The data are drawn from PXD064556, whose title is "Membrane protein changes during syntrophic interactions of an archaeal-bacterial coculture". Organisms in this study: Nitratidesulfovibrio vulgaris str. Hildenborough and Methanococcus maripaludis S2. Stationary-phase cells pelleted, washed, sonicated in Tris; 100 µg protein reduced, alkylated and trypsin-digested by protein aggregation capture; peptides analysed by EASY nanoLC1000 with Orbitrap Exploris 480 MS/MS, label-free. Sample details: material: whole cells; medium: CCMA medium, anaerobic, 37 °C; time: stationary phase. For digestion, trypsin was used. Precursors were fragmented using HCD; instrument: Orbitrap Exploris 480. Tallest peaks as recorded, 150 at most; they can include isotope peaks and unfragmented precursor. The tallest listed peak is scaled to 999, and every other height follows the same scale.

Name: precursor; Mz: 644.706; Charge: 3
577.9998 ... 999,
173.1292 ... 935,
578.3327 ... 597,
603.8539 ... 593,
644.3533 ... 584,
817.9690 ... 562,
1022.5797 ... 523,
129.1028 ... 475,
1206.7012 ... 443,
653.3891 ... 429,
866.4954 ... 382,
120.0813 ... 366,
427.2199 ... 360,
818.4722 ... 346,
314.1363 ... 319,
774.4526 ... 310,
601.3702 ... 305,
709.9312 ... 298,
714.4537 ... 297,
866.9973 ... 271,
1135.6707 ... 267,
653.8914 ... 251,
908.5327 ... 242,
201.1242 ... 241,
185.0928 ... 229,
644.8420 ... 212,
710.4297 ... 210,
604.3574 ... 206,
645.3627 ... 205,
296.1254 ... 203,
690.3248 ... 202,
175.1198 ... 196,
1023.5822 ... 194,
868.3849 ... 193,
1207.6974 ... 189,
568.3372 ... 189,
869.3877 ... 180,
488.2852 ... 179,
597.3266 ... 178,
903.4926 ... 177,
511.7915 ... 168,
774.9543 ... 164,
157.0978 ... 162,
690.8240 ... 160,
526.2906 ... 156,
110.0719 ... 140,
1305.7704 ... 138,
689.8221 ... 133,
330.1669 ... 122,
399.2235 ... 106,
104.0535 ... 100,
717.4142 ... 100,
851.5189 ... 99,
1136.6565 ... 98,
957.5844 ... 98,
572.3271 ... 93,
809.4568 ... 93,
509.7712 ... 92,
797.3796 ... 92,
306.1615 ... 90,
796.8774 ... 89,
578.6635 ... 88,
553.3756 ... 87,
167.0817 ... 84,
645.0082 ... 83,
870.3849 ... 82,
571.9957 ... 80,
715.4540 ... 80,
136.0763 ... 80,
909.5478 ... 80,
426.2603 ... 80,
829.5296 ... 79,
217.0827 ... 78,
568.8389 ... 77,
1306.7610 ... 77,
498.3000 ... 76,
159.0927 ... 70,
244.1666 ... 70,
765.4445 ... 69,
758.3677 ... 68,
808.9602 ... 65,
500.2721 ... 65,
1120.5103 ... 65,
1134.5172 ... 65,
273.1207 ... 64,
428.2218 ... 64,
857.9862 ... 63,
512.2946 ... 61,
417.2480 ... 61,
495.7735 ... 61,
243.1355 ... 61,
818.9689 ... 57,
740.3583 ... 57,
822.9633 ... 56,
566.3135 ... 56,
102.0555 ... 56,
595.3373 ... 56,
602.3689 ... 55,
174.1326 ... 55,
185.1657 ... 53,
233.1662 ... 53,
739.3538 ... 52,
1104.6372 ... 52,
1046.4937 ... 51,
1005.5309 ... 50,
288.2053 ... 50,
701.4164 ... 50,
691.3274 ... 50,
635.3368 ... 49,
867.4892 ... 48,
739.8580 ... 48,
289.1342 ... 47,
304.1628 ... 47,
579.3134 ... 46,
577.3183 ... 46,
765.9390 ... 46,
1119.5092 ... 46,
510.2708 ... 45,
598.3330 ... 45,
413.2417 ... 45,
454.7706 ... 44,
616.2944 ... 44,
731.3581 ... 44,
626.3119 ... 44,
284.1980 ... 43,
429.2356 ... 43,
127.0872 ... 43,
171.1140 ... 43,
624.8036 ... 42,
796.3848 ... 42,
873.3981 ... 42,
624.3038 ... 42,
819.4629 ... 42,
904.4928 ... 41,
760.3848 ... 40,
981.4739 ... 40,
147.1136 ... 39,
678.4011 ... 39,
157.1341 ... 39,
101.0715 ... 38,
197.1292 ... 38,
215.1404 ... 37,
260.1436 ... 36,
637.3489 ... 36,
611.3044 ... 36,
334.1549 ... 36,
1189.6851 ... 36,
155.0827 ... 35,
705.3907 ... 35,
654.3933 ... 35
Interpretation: SLPSELVAINGHLLALER 99%
Monoisotopic mass: 1931.0840 Da | Intensity explained: 67% | Cleavages seen: 16 of 17 | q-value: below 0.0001 | From protein: Mechanosensitive ion channel family protein (DVU_1544, Q72BU0) | Residues: 110-127 | Order not fixed by the main ion series: S1-L2
Peak labels:
- immonium E, 102.06
- immonium H, 110.07
- internal PS-28, 157.10
- internal PS-18, 167.08
- internal VA, 171.11
- a_2, 173.13
- a_2 iso1, 174.13
- y_1, 175.12
- internal PS, 185.09
- b_2, 201.12
- internal EL-28, 215.14
- internal SE, 217.08
- internal EL, 243.14
- internal LVA, 284.20
- internal PSE-18, 296.13
- y_2, 304.16
- internal PSE, 314.14
- internal SEL, 330.17
- internal ELVA, 413.24
- y_3, 417.25
- y_7(2+), 426.26
- internal LPSE, 427.22
- internal LPSE iso1, 428.22
- internal SELV, 429.24
- y_8(2+), 454.77
- y_4, 488.29
- y_9(2+), 511.79
- y_9(2+) iso1, 512.29
- internal PSELV, 526.29
- y_10(2+), 568.34
- y_10(2+) iso1, 568.84
- y_16(3+), 578.00
- y_16(3+) iso1, 578.33
- y_16(3+) iso2, 578.66
- y_11-17(2+), 595.34
- internal PSELVA, 597.33
- internal PSELVA iso1, 598.33
- y_5, 601.37
- y_5 iso1, 602.37
- y_11(2+), 603.85
- y_11(2+) iso1, 604.36
- y_12(2+), 653.39
- y_12(2+) iso1, 653.89
- y_12(2+) iso2, 654.39
- y_13-17(2+), 701.42
- y_13(2+), 709.93
- y_13(2+) iso1, 710.43
- y_6, 714.45
- y_6 iso1, 715.45
- y_14-18(2+), 765.44
- y_14-18(2+) iso1, 765.94
- y_14(2+), 774.45
- y_14(2+) iso1, 774.95
- y_15-18(2+), 808.96
- y_15-17(2+), 809.46
- y_15(2+), 817.97
- y_15(2+) iso1, 818.47
- y_15(2+) iso2, 818.97
- y_7, 851.52
- y_16-17(2+), 857.99
- y_16(2+), 866.50
- y_16(2+) iso1, 867.00
- y_8, 908.53
- y_9, 1022.58
- y_9 iso1, 1023.58
- y_10, 1135.67
- y_11-17, 1189.69
- y_11, 1206.70
- y_11 iso1, 1207.70
- y_12, 1305.77